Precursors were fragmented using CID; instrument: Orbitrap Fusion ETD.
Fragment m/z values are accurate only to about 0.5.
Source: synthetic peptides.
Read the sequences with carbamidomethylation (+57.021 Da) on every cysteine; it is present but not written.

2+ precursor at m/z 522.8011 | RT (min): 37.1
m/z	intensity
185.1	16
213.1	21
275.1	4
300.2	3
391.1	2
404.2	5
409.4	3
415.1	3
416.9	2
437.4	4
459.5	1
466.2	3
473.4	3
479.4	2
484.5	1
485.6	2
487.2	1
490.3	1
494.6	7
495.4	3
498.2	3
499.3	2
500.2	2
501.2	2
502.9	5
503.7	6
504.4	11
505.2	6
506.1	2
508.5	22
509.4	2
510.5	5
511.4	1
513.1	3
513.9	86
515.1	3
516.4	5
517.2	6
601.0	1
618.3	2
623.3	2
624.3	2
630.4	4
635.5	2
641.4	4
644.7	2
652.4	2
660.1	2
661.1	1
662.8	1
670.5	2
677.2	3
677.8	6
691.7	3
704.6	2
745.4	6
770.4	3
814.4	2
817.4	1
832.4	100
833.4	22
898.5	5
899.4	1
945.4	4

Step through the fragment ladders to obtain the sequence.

The precursor ion (m/z 522.8011, charge 2+) has a neutral mass of 1043.588 Da.

y ions in order from the C-terminus, measured from water plus a proton (19.018):
y? 275.1: +256.1 = tentatively K/Q + K/Q
y? 404.2: +129.1 = E
y? 517.2: +113.0 = L/I
y? 630.4: +113.2 = L/I
y? 745.4: +115.0 = D
y? 832.4: +87.0 = S
y? 945.4: +113.0 = L/I
From the final y ion to the full peptide (MH+): 99.2 = V

b series (read from the N-terminus; start 1.007, a proton):
b2 213.1: +212.1 = a gap consistent with D + P, or L/I + V
b3 300.2: +87.1 = S
b4 415.1: +114.9 = D
b6 641.4: +226.3 = a gap consistent with E + P, or L/I + L/I
b7 770.4: +129.0 = E
b? 898.5: +128.1 = a gap consistent with K/Q, or A + G
Between the last b ion and the whole peptide (MH+ - H2O): 128.1 = K/Q

What the steps support is VLSDLLE[128.1](K/Q); they leave the rest open. Mass does not tell L from I, so L stands for either.

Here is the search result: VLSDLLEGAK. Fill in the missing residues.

GA weighs 128.059, for the gap of 128.1.
Its calculated mass is 1043.586 Da, and the precursor gives 1043.588.

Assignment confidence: 0.99
Ions assigned: 185.1 (a2), 213.1 (b2), 275.1 (y3), 300.2 (b3), 404.2 (y4), 415.1 (b4), 513.9 (precursor-H2O²⁺), 517.2 (y5), 623.3 (b6-H2O), 630.4 (y6), 641.4 (b6), 745.4 (y7), 770.4 (b7), 832.4 (y8), 833.4 (y8 13C), 898.5 (b9), 899.4 (b9 13C), 945.4 (y9)